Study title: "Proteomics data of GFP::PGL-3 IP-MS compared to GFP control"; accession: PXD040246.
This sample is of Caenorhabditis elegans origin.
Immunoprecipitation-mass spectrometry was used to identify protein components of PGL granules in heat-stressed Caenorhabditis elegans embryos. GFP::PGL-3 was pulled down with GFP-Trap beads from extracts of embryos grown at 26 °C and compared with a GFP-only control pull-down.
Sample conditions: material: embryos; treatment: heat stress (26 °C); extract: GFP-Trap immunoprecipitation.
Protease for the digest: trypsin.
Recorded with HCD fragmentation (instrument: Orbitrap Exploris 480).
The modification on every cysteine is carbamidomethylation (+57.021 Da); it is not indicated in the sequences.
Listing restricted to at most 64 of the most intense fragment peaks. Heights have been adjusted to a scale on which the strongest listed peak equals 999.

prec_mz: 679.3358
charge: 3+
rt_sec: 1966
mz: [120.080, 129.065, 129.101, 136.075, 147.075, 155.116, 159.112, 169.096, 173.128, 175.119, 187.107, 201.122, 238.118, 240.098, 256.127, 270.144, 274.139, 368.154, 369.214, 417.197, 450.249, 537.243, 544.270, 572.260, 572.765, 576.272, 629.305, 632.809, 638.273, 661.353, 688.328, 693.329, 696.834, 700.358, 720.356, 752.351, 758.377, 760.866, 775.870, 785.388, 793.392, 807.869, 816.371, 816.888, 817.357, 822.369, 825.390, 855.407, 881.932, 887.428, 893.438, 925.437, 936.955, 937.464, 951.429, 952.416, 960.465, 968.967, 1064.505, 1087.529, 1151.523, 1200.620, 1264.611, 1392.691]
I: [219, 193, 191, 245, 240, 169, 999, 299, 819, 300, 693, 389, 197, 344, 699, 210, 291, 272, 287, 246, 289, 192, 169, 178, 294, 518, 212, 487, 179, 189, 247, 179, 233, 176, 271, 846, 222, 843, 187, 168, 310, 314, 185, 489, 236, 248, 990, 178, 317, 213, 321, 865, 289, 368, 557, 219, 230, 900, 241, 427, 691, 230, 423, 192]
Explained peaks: {"a(2)": 159.112, "b(2)-H2O": 169.096, "internal-SL-CO": 173.128, "y(1)": 175.119, "b(2)": 187.107, "internal-SL": 201.122, "b(3)-H2O": 256.127, "b(3)": 274.139, "b(4)-H2O": 369.214, "internal-SSLE": 417.197, "y(3)": 450.249, "y(9)-CH4SO²⁺": 544.270, "y(9)²⁺": 576.272, "y(10)²⁺": 632.809, "y(11)-NH3²⁺": 688.328, "y(5)": 693.329, "y(11)²⁺": 696.834, "y(12)-NH3²⁺": 752.351, "y(6)-CH4SO": 758.377, "y(12)²⁺": 760.866, "y(13)-CH4SO²⁺": 793.392, "y(13)-NH3²⁺": 816.888, "y(6)": 822.369, "y(13)²⁺": 825.390, "y(14)²⁺": 881.932, "y(15)²⁺": 925.437, "y(7)": 951.429, "y(16)-NH3²⁺": 960.465, "y(16)²⁺": 968.967, "y(8)": 1064.505, "y(9)-CH4SO": 1087.529, "y(9)": 1151.523, "y(10)-CH4SO": 1200.620, "y(10)": 1264.611, "y(11)": 1392.691}
Candidates:
* VSSLEQQLSLEEQDKM[Oxidation]R: confident
Matched intensity: 71%
Bond coverage: 14 of 16
Protein match: Non-muscle myosin heavy chain II (nmy-2, Q22869)
Location: 1830-1846
Order taken from the database: Q13-D14, K15-M16